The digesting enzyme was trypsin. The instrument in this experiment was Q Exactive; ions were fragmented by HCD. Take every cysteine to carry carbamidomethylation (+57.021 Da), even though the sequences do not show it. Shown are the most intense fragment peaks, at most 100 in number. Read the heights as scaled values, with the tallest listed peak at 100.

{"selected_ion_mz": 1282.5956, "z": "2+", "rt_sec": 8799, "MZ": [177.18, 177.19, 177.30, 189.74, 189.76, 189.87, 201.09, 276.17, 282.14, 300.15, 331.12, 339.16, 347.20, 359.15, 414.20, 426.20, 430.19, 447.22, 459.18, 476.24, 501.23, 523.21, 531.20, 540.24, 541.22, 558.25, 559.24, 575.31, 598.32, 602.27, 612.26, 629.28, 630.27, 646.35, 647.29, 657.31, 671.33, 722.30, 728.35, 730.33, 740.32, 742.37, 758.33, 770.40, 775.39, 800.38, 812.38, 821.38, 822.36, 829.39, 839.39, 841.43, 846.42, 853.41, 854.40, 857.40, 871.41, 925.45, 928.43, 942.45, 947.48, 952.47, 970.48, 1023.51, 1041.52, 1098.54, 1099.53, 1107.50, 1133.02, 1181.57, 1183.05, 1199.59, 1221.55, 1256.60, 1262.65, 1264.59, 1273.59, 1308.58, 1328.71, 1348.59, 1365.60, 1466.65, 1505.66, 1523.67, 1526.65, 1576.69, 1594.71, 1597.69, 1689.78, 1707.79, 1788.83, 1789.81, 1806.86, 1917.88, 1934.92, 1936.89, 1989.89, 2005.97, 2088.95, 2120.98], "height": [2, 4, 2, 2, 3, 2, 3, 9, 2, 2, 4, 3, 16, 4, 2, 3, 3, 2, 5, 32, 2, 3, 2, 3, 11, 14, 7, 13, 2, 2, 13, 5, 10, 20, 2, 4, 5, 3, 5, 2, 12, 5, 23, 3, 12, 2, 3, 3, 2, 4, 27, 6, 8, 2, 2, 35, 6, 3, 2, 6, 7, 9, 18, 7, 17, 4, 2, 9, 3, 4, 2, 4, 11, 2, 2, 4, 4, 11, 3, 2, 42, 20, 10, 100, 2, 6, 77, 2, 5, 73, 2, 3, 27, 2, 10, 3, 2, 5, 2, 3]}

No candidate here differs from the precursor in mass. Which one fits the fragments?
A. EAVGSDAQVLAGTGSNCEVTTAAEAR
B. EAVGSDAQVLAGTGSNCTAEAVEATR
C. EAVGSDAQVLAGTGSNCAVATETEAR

(B)

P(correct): 0.99
Explained peaks: 1523.67 -> y15, 1594.71 -> y16, 1707.79 -> y17, 1365.60 -> y13, 857.40 -> b9, 476.24 -> y4, 839.39 -> b9-H2O, 1806.86 -> y18, 758.33 -> b8, 1466.65 -> y14, 646.35 -> y6, 970.48 -> b10, 1041.52 -> b11, 347.20 -> y3, 612.26 -> b7-H2O, 575.31 -> y5, 740.32 -> b8-H2O, 775.39 -> y7, 1308.58 -> y12, 1221.55 -> y11, 541.22 -> b6-H2O, 1934.92 -> y19, 1505.66 -> y15-H2O, 630.27 -> b7, 952.47 -> b10-H2O, 276.17 -> y2, 1107.50 -> y10, 846.42 -> y8, 947.48 -> y9, 1023.51 -> b11-H2O, 559.24 -> b6, 1576.69 -> y16-H2O, 1689.78 -> y17-H2O, 2005.97 -> y20, 1273.59 -> precursor-H2O 2+, 1098.54 -> b12, 829.39 -> y8-NH3, 359.15 -> int VGSD, 1199.59 -> b13, 1181.57 -> b13-H2O, 331.12 -> int GSDA, 426.20 -> b5-H2O, 1133.02 -> y23 2+, 201.09 -> b2, 2120.98 -> y21, 339.16 -> b4-H2O, 1917.88 -> y19-NH3, 854.40 -> y17 2+, 282.14 -> b3-H2O, 300.15 -> b3, 1989.89 -> b21, 602.27 -> a7, 414.20 -> int DAQV, 2088.95 -> b22, 1256.60 -> b14, 730.33 -> a8